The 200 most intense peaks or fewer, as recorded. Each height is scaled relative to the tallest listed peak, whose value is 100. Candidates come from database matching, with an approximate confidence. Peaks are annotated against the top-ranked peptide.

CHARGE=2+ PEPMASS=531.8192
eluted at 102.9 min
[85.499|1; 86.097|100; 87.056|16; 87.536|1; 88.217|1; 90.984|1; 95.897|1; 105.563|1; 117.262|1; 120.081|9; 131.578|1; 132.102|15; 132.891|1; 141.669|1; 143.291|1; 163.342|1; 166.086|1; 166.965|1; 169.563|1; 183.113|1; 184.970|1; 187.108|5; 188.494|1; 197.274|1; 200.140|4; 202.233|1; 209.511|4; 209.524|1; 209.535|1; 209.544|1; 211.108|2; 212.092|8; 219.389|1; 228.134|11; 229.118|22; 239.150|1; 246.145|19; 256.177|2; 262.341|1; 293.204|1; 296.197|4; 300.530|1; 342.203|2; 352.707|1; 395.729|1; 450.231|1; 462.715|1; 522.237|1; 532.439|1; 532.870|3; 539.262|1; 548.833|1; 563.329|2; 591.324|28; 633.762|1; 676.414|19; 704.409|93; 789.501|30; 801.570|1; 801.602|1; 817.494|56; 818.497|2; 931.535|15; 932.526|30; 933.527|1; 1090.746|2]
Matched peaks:
132.102: y1 +L
246.145: y2 +N
256.177: b2 +VR
591.324: b5 +TSF
704.409: b6 +L
352.707: b6^2+
817.494: b7 +L
931.535: b8 +N
228.134: y2-H2O
229.118: y2-NH3
342.203: y3-NH3
239.150: b2-NH3
563.329: a5
676.414: a6
789.501: a7
86.097: immonium L/I
87.056: immonium N
120.081: immonium F
818.497: b7 isotope
Suggested sequence: VRTSFLLNL (confident)
Modified residues: none
Chemical formula: C49H83N13O13
Calculated monoisotopic mass: 1061.6233 Da
Precursor mass error: +0.5 ppm
Matched intensity: 82%
Bond coverage: 5 of 8
Protein match: Unconventional myosin-Ic (MYO1C, O00159)
Organism: Homo sapiens
Observed mass: 1061.624 Da
Residues the ladder does not order: V1-R2, T3-F5

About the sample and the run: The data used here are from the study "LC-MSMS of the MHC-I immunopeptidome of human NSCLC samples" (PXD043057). Species of origin: Homo sapiens. The sample: material: lung tumor tissue; clinical group: non-small cell lung carcinoma; extract: MHC class I immunoprecipitation (W6/32), eluted peptides. The samples were not digested with a protease. Source instrument: orbitrap.